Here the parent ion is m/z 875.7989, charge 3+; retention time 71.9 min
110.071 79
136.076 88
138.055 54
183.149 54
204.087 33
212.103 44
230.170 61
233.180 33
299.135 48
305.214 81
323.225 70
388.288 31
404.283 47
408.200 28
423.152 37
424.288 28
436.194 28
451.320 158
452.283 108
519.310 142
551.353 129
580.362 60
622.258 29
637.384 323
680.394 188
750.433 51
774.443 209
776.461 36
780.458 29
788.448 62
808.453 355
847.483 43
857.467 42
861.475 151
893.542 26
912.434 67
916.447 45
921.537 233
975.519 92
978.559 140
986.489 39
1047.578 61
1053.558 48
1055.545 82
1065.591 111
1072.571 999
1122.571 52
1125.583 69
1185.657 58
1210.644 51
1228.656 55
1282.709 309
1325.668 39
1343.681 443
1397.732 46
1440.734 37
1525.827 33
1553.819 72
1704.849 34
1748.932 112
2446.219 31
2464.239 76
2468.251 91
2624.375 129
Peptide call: [TMTpro]-FVEQLGSYDPLPNSHGEK[TMTpro] [secure, 99%]
Modified residues: a TMTpro tag on the N-terminus and a TMTpro tag on K18 | Intensity explained: 77% | Bond coverage: 17 of 17 | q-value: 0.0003 | Source protein: Small ribosomal subunit protein bS16m (Mrps16, D4A7X1) | Organism: Rattus norvegicus | Neutral mass: 2624.375 Da | Order taken from the database: none
Fragment annotation:
451.320 → y1
580.362 → y2
637.384 → y3
774.443 → y4
861.475 → y5
975.519 → y6
1072.571 → y7
1185.657 → y8
1282.709 → y9
1397.732 → y10
1704.849 → y13
452.283 → b1
551.353 → b2
680.394 → b3
808.453 → b4
921.537 → b5
978.559 → b6
1065.591 → b7
1228.656 → b8
1343.681 → b9
1440.734 → b10
1553.819 → b11
1055.545 → y7-NH3
1047.578 → b7-H2O
1210.644 → b8-H2O
1325.668 → b9-H2O
986.489 → b15-NH3^2+
424.288 → a1
780.458 → a4
893.542 → a5
1525.827 → a11
212.103 → internal PN
299.135 → internal PNS
423.152 → internal GSYD
436.194 → internal PNSH
622.258 → internal PNSHGE
110.071 → imm H
136.076 → imm Y
305.214 → cleaved tag

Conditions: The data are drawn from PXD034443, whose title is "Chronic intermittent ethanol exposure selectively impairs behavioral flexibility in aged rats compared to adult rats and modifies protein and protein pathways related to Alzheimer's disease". Derived from Rattus norvegicus. Conditions of this sample: material: hippocampus; time: aged (70 weeks old at start); tmt mix: ethanol gavage and water gavage rats; fraction: 2. For digestion, trypsin was used. These spectra were measured on Q Exactive HF.